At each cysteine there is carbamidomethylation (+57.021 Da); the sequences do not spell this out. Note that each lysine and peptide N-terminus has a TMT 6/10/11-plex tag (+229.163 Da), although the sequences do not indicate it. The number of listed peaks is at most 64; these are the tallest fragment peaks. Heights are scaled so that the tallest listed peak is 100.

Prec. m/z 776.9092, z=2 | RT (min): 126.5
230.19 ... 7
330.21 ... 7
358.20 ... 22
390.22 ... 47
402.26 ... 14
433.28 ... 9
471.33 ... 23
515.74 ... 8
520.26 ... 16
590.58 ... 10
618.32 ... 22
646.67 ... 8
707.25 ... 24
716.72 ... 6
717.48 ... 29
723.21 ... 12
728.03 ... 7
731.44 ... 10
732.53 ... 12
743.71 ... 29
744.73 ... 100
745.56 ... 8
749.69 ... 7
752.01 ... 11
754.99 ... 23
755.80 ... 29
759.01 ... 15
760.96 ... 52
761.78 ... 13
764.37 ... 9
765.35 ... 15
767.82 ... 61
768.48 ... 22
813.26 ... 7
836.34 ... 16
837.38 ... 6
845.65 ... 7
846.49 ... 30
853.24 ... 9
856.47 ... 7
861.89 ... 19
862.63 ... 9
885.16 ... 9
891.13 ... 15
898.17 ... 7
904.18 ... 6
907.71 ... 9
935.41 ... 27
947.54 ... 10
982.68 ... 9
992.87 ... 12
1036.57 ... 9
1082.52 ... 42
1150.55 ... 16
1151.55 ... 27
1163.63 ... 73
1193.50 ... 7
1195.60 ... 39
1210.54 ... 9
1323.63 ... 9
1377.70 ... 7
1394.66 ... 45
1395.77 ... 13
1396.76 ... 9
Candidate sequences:
1. QLFVETTDASGR: 99%
PTMs: only the fixed ones
Formula: C64[13C]4H110N17[15N]O23
Precursor mass error: -3.7 ppm
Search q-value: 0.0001
Observed mass: 1551.804 Da
Peptide ends: one end was not made by the enzyme
Residues the ladder does not order: T7-D8, A9-R12
Peak labels:
m/z 330.21: a(1)
m/z 358.20: b(1)
m/z 390.22: y(4)
m/z 471.33: b(2)
m/z 618.32: b(3)
m/z 707.25: y(7)
m/z 717.48: b(4)
m/z 767.82: parent-H2O 2+
m/z 836.34: y(8)
m/z 837.38: y(8) iso1
m/z 846.49: b(5)
m/z 935.41: y(9)
m/z 947.54: b(6)
m/z 1082.52: y(10)
m/z 1163.63: b(8)
m/z 1195.60: y(11)

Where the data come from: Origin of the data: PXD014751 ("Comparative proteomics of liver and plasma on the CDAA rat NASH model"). The sample comes from Rattus norvegicus. Experimental condition: strain: Han Wistar (RjHan:WI); time: 12 weeks on diet; diet: CDAA and CSAA animals mixed in one TMT plex. Proteins were cut into peptides with trypsin. MS instrument: Orbitrap Fusion Lumos | fragmentation: CID. Fragments were measured at unit resolution, so match them within 0.5 m/z.